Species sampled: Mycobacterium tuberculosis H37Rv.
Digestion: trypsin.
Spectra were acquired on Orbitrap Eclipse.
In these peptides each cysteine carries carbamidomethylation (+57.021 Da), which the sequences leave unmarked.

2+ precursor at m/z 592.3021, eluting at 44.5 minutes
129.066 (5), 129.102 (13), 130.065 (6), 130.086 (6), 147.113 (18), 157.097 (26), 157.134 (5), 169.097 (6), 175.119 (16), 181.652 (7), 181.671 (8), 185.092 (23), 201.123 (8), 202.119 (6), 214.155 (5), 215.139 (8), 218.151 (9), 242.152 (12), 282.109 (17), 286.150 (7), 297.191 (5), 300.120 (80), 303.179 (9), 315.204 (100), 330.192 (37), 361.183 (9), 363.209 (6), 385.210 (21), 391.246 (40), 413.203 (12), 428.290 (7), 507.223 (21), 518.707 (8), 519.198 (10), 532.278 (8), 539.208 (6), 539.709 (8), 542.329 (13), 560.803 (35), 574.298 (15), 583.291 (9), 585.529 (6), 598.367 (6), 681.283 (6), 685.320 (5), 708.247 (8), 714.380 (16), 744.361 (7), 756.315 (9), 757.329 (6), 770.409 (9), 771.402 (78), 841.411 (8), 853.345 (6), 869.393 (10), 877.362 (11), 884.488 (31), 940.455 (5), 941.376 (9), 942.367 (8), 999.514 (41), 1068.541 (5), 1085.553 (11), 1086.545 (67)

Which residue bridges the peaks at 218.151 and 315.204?
The residue mass of proline (P) is 97.053, which matches the gap of 97.053.

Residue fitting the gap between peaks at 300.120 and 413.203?
The residue matching the gap of 113.083 is leucine or isoleucine (L/I), residue mass 113.084.

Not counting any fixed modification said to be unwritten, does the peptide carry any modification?
No modifications to list.

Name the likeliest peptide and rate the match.
PSDLGGDNIPAK
Certainty: 99%
Other candidates: none

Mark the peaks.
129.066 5 n/a
129.102 13 y1-H2O
130.065 6 n/a
130.086 6 y1-NH3
147.113 18 y1
157.097 26 a2
157.134 5 n/a
169.097 6 internal PA
175.119 16 n/a
181.652 7 n/a
181.671 8 n/a
185.092 23 b2
201.123 8 y2-NH3
202.119 6 n/a
214.155 5 n/a
215.139 8 n/a
218.151 9 y2
242.152 12 n/a
282.109 17 b3-H2O
286.150 7 n/a
297.191 5 y3-H2O
300.120 80 b3
303.179 9 n/a
315.204 100 y3
330.192 37 n/a
361.183 9 n/a
363.209 6 n/a
385.210 21 a4
391.246 40 n/a
413.203 12 b4
428.290 7 y4
507.223 21 n/a
518.707 8 n/a
519.198 10 n/a
532.278 8 n/a
539.208 6 n/a
539.709 8 n/a
542.329 13 y5
560.803 35 n/a
574.298 15 n/a
583.291 9 p-H2O(2+)
585.529 6 n/a
598.367 6 n/a
681.283 6 n/a
685.320 5 n/a
708.247 8 n/a
714.380 16 y7
744.361 7 n/a
756.315 9 b8
757.329 6 n/a
770.409 9 n/a
771.402 78 y8
841.411 8 a9
853.345 6 n/a
869.393 10 b9
877.362 11 n/a
884.488 31 y9
940.455 5 n/a
941.376 9 n/a
942.367 8 n/a
999.514 41 y10
1068.541 5 y11-H2O
1085.553 11 n/a
1086.545 67 y11

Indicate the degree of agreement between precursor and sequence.
Referenced to the computed m/z of 592.3013, the error is +1.3 ppm.